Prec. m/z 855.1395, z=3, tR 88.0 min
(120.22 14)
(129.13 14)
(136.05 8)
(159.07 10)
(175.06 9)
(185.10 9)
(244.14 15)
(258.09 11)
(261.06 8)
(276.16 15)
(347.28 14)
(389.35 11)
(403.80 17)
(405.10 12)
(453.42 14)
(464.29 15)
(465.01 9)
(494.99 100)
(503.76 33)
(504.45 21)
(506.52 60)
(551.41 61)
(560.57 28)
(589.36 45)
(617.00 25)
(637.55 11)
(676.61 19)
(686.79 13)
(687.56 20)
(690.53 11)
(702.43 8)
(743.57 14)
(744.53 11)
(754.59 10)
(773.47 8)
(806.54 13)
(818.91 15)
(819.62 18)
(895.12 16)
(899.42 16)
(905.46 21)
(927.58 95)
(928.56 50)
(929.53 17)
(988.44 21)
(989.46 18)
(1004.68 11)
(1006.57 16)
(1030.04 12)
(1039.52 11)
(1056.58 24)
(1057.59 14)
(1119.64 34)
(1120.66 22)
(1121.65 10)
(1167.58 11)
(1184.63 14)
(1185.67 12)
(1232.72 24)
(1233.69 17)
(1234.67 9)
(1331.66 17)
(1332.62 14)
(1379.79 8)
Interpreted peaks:
244.14,y2
589.36,y5
702.43,y6
773.47,y7
927.58,y9
1056.58,y10
1184.63,y11
1331.66,y12
464.29,b4
347.28,b6++
403.80,b7++
905.46,b8
453.42,b8++
1006.57,b9
503.76,b9++
1119.64,b10
560.57,b10++
1232.72,b11
617.00,b11++
1379.79,b12
690.53,b12++
754.59,b13++
818.91,b14++
1039.52,y10-NH3
1167.58,y11-NH3
276.16,b2-H2O
389.35,b3-H2O
129.13,a1 or y1-H2O
806.54,b7 or b22+++
120.22,imm F
928.56,y9 iso1
1057.59,y10 iso1
1120.66,b10 iso1
1185.67,y11 iso1
1233.69,b11 iso1
1332.62,y12 iso1
Best hit: RHIGNDIVTIIFQEPGALPFTPK [secure, 99%]
Modified residues: none
Theoretical neutral mass: 2562.3958 Da
Precursor error: +0.3 ppm
Explained intensity: 57%
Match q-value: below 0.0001
Measured neutral mass: 2562.397 Da

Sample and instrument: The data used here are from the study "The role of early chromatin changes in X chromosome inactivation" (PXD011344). Derived from Mus musculus. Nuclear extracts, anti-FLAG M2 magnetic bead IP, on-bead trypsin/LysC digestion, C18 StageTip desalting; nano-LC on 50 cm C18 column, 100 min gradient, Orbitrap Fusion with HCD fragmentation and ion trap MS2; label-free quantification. The sample: strain: TX1072 female embryonic stem cell line or derived clone; material: embryonic stem cell nuclear extract; extract: anti-FLAG immunoprecipitation, on-bead digest. The digestion used trypsin. Instrument and fragmentation method: Orbitrap Fusion, HCD. Fragment masses are of low resolution, good to about 0.5 m/z.